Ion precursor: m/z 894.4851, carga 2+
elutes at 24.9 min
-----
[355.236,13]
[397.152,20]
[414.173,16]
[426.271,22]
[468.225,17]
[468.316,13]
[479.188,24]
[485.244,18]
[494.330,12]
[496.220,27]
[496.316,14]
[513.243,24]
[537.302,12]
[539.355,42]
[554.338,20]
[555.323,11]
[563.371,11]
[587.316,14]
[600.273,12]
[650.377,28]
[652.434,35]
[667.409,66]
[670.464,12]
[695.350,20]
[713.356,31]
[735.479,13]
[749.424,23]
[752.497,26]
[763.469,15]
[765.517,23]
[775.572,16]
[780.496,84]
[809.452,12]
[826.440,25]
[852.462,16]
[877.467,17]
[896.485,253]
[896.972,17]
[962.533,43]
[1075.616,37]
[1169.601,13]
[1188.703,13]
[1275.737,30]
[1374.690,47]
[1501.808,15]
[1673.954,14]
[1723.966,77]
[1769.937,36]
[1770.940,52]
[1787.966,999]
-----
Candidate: GGGNQVSLLNVVM(+15.99)DLKK, 90%
Modifications: oxidation on M13
Chemical formula: C76H134N22O25S
Calculated monoisotopic mass: 1786.9611 Da
Mass error: -3.1 ppm
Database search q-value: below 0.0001
Source protein: Chromodomain-helicase-DNA-binding protein 4 (Chd4, Q6PDQ2)
Position in protein: 994-1010
Residues the ladder does not order: G1-Q5, N10-V11, V12-K17
Assignments: 1787.97: precursor | 962.53: y8 | 1075.62: y9 | 713.36: b8 | 1275.74: y11 | 496.22: b6-NH3 | 826.44: b9 | 513.24: b6 | 749.42: y6 | 397.15: b5-NH3 | 695.35: b8-H2O | 485.24: a6 | 414.17: b5 | 1188.70: y10 | 600.27: b7

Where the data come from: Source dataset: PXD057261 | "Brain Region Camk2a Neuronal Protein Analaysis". This one is from Mus musculus. Sample conditions: extract: BONCAT-labelled protein enrichment (DBCO beads). Protease used: trypsin. Data were collected on timsTOF Pro.